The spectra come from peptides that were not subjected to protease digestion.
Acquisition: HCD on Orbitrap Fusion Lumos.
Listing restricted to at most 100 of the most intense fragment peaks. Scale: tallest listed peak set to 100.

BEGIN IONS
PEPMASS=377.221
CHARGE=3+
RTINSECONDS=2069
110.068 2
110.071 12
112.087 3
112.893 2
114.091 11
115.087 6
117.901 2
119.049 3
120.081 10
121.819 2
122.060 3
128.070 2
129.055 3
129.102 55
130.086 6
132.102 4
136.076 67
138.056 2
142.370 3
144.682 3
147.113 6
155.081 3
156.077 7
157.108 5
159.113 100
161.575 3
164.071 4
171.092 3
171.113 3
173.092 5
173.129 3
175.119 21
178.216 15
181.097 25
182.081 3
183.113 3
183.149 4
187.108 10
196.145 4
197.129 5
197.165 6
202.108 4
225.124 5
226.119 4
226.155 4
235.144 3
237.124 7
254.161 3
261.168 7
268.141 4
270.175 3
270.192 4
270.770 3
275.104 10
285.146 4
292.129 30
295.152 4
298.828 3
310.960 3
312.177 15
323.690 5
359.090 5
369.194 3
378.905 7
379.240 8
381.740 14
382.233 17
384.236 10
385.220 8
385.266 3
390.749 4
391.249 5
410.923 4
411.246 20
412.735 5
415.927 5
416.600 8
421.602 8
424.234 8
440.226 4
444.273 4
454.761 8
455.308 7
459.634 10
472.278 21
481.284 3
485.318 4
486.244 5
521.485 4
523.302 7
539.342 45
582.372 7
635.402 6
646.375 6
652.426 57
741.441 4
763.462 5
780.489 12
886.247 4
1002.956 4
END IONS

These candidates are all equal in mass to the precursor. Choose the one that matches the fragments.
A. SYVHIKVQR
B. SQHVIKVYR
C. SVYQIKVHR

C; SVYQIKVHR. Matched b and y fragment ions: 3 for A, 1 for B and 10 for C.

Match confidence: near certain
Annotation:
immonium H	110.071
immonium R-NH3	112.087
immonium Y	136.076
y1-H2O	157.108
a2	159.113
y1	175.119
b2	187.108
y4++	270.175
int(YQ)	292.129
y2-NH3	295.152
y2	312.177
y6-NH3++	382.233
y6++	390.749
y3	411.246
y7++	472.278
y4	539.342
y5-NH3	635.402
y5	652.426
y6-NH3	763.462
y6	780.489